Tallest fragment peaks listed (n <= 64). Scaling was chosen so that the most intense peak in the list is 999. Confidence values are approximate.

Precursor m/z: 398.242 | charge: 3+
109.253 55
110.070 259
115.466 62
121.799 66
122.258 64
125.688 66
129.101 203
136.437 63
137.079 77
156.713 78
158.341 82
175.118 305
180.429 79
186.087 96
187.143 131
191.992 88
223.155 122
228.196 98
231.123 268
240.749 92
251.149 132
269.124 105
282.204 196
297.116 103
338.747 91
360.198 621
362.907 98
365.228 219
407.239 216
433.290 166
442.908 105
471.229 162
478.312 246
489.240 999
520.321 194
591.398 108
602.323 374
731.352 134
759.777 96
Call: VKHILIEGQR (0.99)
Molecular formula: C53H93N17O14 | Theoretical neutral mass: 1191.7088 Da | Intensity explained: 54% | Bond coverage: 6 of 9 | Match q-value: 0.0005 | Taxon: Flavobacterium johnsoniae | Observed mass: 1191.704 Da | Residues whose order the peaks leave open: V1-H3, G8-Q9
Marked peaks: 175.12 [y1]; 360.20 [y3]; 489.24 [y4]; 602.32 [y5]; 365.23 [b3]; 478.31 [b4]; 591.40 [b5]; 471.23 [y4-H2O]; 186.09 [int(GQ)]; 223.16 [int(HI-CO)]; 251.15 [int(HI)]; 110.07 [imm(H)]

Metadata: The biological material was derived from Flavobacterium johnsoniae UW101. The sample: strain: UW101; material: soluble fraction; extract: SDS-PAGE gel bands, trypsin digest. Proteolytic enzyme: trypsin. Tandem mass spectra were obtained on Orbitrap Fusion Lumos.